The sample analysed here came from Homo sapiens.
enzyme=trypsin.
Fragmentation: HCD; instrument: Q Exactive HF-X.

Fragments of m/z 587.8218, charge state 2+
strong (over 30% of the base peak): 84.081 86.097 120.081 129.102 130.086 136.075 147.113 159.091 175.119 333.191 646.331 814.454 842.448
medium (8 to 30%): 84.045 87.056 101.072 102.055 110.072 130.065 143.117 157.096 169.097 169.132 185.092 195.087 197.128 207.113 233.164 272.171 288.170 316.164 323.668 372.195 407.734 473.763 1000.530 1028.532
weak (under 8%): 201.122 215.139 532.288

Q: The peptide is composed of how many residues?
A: A total of 9 residues.

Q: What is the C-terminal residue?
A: Lysine (K).

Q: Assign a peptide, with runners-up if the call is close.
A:
#1 RFEVNPVWK 99%

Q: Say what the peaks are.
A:
84.045,E-H2O immonium
84.081,K-NH3 immonium
87.056,N immonium
102.055,E immonium
120.081,F immonium
129.102,y(1)-H2O
130.086,y(1)-NH3
147.113,y(1)
159.091,W immonium
169.132,internal-PV-CO
197.128,internal-PV
316.164,y(2)-NH3
323.668,b(5)^2+
333.191,y(2)
372.195,b(6)^2+
532.288,b(4)
646.331,b(5)
814.454,a(7)
842.448,b(7)
1000.530,y(8)-H2O
1028.532,b(8)

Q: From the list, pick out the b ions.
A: b4, b5, b6, b7 and b8.

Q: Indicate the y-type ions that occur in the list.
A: y1 and y2.

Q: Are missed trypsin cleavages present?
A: 1: after R1.

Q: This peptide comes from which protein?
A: CTP synthase 1 (CTPS1, P17812), residues 481 to 489.